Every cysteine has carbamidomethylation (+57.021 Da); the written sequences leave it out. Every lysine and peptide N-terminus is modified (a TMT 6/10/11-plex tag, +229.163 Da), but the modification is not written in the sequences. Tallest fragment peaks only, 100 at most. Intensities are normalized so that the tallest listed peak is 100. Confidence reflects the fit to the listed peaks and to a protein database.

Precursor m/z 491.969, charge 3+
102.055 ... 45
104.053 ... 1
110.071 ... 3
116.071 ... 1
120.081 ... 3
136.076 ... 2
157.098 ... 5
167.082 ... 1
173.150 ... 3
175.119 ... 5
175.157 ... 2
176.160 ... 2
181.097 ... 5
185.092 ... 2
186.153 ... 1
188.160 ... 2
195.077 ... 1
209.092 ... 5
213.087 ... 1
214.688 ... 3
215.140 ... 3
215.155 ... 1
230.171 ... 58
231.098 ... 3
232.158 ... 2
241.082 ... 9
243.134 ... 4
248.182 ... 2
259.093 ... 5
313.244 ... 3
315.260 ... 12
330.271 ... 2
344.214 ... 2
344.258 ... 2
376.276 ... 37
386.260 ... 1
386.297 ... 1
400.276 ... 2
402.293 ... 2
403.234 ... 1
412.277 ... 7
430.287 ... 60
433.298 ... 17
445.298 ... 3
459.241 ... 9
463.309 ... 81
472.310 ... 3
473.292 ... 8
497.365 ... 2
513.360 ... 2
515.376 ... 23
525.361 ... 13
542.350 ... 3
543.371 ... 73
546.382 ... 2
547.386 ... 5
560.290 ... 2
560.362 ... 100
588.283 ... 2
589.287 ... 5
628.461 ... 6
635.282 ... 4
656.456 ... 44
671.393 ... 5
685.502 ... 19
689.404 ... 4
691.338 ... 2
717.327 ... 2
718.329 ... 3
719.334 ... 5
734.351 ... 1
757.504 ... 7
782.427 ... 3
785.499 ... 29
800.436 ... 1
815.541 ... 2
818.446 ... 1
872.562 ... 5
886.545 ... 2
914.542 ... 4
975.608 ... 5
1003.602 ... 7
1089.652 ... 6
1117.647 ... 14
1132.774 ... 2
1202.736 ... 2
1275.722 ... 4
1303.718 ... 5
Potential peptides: {"ISILEEPSK": "99%"}
PTMs: only the fixed ones
Formula: C61[13C]8H118N12[15N]2O20
Calculated mass: 1472.8856 Da
Matched intensity: 76%
Cleavages seen: 7 of 8
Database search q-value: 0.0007
Source protein: SPATS2-like protein (SPATS2L, Q9NUQ6)
Species: Homo sapiens
Stretches of unproven order: I1-S2
Peak labels: y3 (560.362) | y2 (463.309) | b3 (543.371) | b2 (430.287) | whole tag (230.171) | imm(E) (102.055) | b4 (656.456) | y1 (376.276) | b5 (785.499) | a3 (515.376) | b3-H2O (525.361) | a1 (315.260) | internal-EE-H2O (241.082) | a5 (757.504) | b2-H2O (412.277) | a4 (628.461) | y4-H2O (671.393) | internal-EE (259.093) | internal-PS-CO (157.098) | internal-LE (243.134) | b6 (914.542) | y4 (689.404) | y2-H2O (445.298) | internal-LE-CO (215.140) | internal-EE-CO (231.098) | y3-H2O (542.350) | a2 (402.293) | internal-PS (185.092) | a6 (886.545) | y2++ (232.158) | y5-H2O (800.436) | y5 (818.446) | internal-PS-H2O (167.082)

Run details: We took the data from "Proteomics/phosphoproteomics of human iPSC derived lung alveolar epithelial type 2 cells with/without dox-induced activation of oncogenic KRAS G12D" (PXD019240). Species: Homo sapiens. Conditions of this sample: strain: iPSC line with NKX2-1 GFP and SFTPC tdTomato reporters; material: iPSC-derived alveolar epithelial type 2 cells; genotype: doxycycline-inducible KRAS G12D in AAVS1; extract: whole proteome; tmt mix: doxycycline vs vehicle. Proteins were digested with trypsin. These spectra were measured on Q Exactive HF-X. The peak lists were processed by MaxQuant, which moves fragments of known charge to their 1+ m/z.